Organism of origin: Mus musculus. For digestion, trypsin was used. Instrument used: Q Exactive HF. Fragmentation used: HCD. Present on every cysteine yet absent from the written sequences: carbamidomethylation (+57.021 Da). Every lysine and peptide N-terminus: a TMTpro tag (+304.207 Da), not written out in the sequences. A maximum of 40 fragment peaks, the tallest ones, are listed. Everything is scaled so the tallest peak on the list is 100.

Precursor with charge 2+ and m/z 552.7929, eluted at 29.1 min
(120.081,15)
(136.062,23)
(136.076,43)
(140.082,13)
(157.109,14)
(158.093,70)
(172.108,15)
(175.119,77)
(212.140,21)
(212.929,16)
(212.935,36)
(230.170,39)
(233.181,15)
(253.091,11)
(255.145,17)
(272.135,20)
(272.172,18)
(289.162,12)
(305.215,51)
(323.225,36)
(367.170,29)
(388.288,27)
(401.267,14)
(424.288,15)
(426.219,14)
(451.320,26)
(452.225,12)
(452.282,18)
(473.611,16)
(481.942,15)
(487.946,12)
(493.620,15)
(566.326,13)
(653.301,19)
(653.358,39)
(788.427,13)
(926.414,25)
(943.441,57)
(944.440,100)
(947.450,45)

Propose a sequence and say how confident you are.
  FGGSYGGR | 99%

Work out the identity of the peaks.
120.081: immonium F
136.076: immonium Y
157.109: y1-H2O+
158.093: y1-NH3+
175.119: y1+
272.135: y3-NH3+
289.162: y3+
305.215: whole tag
424.288: a1+
452.225: y4+
452.282: b1+
566.326: b3+
653.301: y7+
653.358: b4+